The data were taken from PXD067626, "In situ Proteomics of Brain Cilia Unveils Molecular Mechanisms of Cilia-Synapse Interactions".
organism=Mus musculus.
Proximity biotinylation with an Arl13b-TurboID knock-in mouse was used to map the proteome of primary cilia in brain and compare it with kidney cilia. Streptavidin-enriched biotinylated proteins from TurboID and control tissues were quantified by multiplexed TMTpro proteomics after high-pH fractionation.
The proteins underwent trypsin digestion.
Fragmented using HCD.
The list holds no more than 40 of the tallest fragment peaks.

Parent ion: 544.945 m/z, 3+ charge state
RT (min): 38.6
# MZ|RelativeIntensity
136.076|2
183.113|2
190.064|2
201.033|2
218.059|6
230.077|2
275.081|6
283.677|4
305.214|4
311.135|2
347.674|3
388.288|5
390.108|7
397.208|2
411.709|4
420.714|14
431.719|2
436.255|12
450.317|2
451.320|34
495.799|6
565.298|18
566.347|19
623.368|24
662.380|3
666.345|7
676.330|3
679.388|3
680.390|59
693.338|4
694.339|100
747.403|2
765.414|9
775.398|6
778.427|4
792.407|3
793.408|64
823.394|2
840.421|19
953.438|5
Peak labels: {"190.064": "int C(cam)G-CO", "218.059": "int C(cam)G", "230.077": "int GGD", "275.081": "int C(cam)GG", "283.677": "y2++", "305.214": "intact tag", "390.108": "int C(cam)GGD", "411.709": "y5-H2O++", "420.714": "y5++", "436.255": "b1", "451.320": "y1", "565.298": "b2", "566.347": "y2", "623.368": "y3", "662.380": "y4-H2O", "666.345": "a3", "676.330": "b3-H2O", "680.390": "y4", "694.339": "b3", "765.414": "a4", "775.398": "b4-H2O", "793.408": "b4", "823.394": "y5-NH3", "840.421": "y5", "953.438": "b5"}
Proposed peptide: (tmtpro)-MEEVC(cam)GGDK(tmtpro) (prob. 0.99)
Mods: a TMTpro tag on the N-terminus, carbamidomethylation on C5 and a TMTpro tag on K9; Elemental formula: C55[13C]14H115N13[15N]4O23S2; Matched intensity: 91%; Backbone bonds with an ion: 8 of 8; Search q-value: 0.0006; Protein match: Atlastin-1 (Atl1, Q8BH66); Protein's organism: Mus musculus; Residues whose order the peaks leave open: none